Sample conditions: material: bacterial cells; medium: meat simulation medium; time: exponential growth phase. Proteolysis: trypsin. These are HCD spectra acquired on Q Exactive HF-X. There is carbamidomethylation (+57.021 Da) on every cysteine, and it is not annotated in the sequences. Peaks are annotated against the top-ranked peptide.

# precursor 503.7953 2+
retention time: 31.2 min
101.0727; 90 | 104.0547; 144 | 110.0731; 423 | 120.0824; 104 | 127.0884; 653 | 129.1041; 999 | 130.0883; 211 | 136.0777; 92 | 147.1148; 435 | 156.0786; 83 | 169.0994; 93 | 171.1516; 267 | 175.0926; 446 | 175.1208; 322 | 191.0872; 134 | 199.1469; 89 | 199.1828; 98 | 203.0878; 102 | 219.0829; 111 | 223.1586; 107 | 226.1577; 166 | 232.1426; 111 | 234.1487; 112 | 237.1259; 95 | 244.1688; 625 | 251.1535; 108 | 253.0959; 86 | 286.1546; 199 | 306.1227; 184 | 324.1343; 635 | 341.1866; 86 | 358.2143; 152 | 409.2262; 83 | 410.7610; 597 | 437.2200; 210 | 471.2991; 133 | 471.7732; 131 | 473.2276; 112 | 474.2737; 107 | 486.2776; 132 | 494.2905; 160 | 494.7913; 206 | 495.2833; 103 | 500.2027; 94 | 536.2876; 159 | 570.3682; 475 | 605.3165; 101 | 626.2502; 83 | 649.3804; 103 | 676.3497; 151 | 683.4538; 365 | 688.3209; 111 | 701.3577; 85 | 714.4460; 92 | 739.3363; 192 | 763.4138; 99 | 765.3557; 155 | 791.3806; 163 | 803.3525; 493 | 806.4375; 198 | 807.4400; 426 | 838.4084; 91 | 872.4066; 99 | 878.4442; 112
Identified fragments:
ion	m/z
y1 +K	147.1148
y2 +P	244.1688
y3 +N	358.2143
y4 +L	471.2991
y5 +V	570.3682
y6 +I	683.4538
y7^2+ +H	410.7610
b3 +ADH	324.1343
b4 +I	437.2200
b5 +V	536.2876
b6 +L	649.3804
b7 +N	763.4138
y1-H2O	129.1041
y1-NH3	130.0883
y2-H2O	226.1577
y3-NH3	341.1866
b3-H2O	306.1227
a4	409.2262
precursor-H2O^2+	494.7913
precursor-NH3^2+	495.2833
imm H	110.0731
Potential peptides:
1) ADHIVLNPK (99%)
Chemical formula: C45H75N13O13 | Calculated mass: 1005.5607 Da | Precursor error: +15.2 ppm | Intensity explained: 48% | Bond coverage: 7 of 8 | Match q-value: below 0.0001